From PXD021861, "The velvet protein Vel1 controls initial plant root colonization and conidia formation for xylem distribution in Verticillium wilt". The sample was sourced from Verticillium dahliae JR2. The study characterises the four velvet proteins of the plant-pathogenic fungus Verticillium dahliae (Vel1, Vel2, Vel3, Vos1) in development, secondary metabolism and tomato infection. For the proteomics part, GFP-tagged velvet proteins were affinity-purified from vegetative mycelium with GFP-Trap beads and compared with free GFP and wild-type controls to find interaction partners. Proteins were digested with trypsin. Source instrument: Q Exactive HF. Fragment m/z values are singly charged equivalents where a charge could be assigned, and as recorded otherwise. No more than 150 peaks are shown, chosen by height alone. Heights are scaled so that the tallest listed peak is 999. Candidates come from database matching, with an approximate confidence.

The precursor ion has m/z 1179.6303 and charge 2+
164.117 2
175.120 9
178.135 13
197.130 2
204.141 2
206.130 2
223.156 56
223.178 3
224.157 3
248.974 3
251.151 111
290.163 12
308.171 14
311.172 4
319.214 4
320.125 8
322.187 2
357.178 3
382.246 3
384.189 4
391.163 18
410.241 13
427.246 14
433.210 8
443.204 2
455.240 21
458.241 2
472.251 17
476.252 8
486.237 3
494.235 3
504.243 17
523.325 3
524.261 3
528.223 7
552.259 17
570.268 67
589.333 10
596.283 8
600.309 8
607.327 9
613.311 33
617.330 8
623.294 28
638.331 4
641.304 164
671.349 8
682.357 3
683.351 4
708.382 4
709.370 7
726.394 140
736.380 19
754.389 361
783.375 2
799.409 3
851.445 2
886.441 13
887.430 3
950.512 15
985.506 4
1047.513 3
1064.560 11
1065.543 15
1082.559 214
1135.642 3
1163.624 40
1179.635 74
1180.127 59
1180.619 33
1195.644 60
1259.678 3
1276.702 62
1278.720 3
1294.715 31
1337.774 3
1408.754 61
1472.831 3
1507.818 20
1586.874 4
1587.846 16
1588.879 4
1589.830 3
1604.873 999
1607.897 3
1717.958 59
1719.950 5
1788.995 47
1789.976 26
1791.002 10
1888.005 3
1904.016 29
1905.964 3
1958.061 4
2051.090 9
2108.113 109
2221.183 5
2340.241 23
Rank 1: HLGFDAIPVNVIPVSQAQAPER (0.99)
Elemental formula: C106H168N30O31
Calculated monoisotopic mass: 2357.2492 Da
Intensity explained: 93%
Cleavages seen: 20 of 21
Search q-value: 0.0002
Species: Verticillium dahliae
Marked peaks: {"175.12": "y1", "197.13": "PV internal", "223.16": "a2", "224.16": "a2 M+1", "251.15": "b2", "290.16": "b3-H2O", "308.17": "b3", "311.17": "PVN internal", "320.13": "GFD internal", "384.19": "y3-NH3", "391.16": "GFDA internal", "410.24": "PVNV internal", "427.25": "a4", "433.21": "LGFD internal", "455.24": "b4", "472.25": "y4", "523.33": "PVNVI internal", "552.26": "b5-H2O", "570.27": "b5", "600.31": "y5", "613.31": "a6", "623.29": "b6-H2O", "641.30": "b6", "671.35": "y6", "726.39": "a7", "736.38": "b7-H2O", "754.39": "b7", "799.41": "y7", "851.45": "b8", "886.44": "y8", "950.51": "b9", "985.51": "y9", "1064.56": "b10", "1082.56": "y10", "1163.62": "b11", "1179.64": "precursor^2", "1180.13": "precursor^2 M+1", "1180.62": "precursor^2 M+2", "1195.64": "y11", "1259.68": "b12-NH3", "1276.70": "b12", "1294.72": "y12", "1408.75": "y13", "1472.83": "b14", "1507.82": "y14", "1586.87": "y15-H2O", "1587.85": "y15-NH3", "1604.87": "y15", "1717.96": "y16", "1789.00": "y17", "1904.02": "y18", "1958.06": "b19", "2051.09": "y19", "2108.11": "y20", "2221.18": "y21"}